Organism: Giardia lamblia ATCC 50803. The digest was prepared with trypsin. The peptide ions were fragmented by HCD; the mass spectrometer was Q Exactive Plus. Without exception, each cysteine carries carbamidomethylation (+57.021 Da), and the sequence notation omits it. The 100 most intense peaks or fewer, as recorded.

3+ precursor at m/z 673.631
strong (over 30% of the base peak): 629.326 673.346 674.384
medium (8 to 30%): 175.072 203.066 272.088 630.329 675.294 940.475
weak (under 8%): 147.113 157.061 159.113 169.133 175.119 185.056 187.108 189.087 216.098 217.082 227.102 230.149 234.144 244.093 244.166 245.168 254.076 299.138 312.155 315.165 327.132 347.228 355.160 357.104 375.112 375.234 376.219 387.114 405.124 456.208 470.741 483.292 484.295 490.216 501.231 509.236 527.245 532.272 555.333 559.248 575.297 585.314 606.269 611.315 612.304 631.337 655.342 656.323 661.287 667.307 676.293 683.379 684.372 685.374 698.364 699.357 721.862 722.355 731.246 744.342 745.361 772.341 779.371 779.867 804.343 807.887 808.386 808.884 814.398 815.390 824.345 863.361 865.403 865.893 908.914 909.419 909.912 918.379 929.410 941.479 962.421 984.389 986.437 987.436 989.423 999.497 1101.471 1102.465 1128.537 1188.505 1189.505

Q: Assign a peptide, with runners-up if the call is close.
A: DSSDGDGTDTKPVDPPSSNK (0.99)

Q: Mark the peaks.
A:
147.113  y1
175.072  a2
185.056  b2-18
189.087  internal TD-28
203.066  b2
217.082  internal TD
230.149  internal TK
272.088  b3-18
312.155  internal PVD
315.165  y6(2+)
375.112  internal SDGD
387.114  b4-18
405.124  b4
470.741  y9(2+)
532.272  y5
585.314  y11(2+)
611.315  y6-18
612.304  y6-17
629.326  y6
630.329  y6+i
631.337  y6+2i
721.862  y14(2+)
744.342  y7
779.371  y15(2+)
779.867  y15(2+)+i
807.887  y16(2+)
808.386  y16(2+)+i
808.884  y16(2+)+2i
865.403  y17(2+)
908.914  y18(2+)
909.419  y18(2+)+i
909.912  y18(2+)+2i
940.475  y9
941.479  y9+i

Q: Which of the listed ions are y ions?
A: y1, y5, y6, y7, y9, y11, y14, y15, y16, y17 and y18.

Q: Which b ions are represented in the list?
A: b2 and b4.

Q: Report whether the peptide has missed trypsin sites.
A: None were missed.

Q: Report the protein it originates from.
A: VSP (GL50803_0050379, A0A644EY08, Giardia intestinalis), residues 632 to 651.